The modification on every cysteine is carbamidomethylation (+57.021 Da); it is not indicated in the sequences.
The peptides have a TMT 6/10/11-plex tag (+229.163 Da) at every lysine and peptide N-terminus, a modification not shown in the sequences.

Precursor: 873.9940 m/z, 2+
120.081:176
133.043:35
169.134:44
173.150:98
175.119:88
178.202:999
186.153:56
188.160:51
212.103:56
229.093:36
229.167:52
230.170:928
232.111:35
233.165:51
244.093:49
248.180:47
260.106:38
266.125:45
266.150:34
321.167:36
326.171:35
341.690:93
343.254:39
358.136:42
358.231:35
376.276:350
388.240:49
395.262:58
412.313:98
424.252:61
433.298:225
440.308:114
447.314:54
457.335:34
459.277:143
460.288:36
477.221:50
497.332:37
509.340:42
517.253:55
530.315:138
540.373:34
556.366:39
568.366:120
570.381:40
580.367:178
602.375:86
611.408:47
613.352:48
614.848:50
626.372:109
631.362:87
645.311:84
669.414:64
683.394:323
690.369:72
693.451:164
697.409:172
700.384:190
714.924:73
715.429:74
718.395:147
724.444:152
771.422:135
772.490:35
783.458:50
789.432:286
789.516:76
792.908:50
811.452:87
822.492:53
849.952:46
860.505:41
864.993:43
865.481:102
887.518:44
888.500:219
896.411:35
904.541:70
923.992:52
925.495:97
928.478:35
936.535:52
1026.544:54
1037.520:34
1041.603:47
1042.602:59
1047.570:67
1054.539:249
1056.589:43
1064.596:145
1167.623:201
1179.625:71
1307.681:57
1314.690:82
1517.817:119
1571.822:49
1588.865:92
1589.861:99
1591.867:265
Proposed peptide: PLQDQNELFGK, probability 0.99
Calculated monoisotopic mass: 1745.9718 Da
Error: +1.0 ppm
Explained intensity: 40%
Bond coverage: 9 of 10
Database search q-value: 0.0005
From protein: Splicing factor 3A subunit 3 (Sf3a3, Q9D554)
Location: 202-212
Organism: Mus musculus
Observed mass: 1745.973 Da
Stretches of unproven order: P1-L2
Fragment annotation: {"376.276": "y1+ +K", "433.298": "y2+ +G", "580.367": "y3+ +F", "693.451": "y4+ +L", "822.492": "y5+ +E", "936.535": "y6+ +N", "1064.596": "y7+ +Q", "1179.625": "y8+ +D", "1307.681": "y9+ +Q", "440.308": "b2+ +PL", "568.366": "b3+ +Q", "683.394": "b4+ +D", "811.452": "b5+ +Q", "925.495": "b6+ +N", "1054.539": "b7+ +E", "1167.623": "b8+ +L", "1314.690": "b9+ +F", "1047.570": "y7-NH3+", "1037.520": "b7-NH3+", "412.313": "a2+", "540.373": "a3+", "783.458": "a5+", "1026.544": "a7+", "864.993": "p-H2O++", "865.481": "p-NH3++", "358.136": "internal DQN", "120.081": "F immonium", "230.170": "tag ion"}

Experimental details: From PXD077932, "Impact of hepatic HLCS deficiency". The origin of the sample is Mus musculus. The sample: run type: fraction series; material: liver; genotype: Hlcs floxed; time: 24 h fasted; tmt mix: eGFP-injected control and iCre-injected Hlcs liver knockout; fraction: 5. enzyme=trypsin. Instrument: Orbitrap Fusion Lumos; fragmentation: HCD.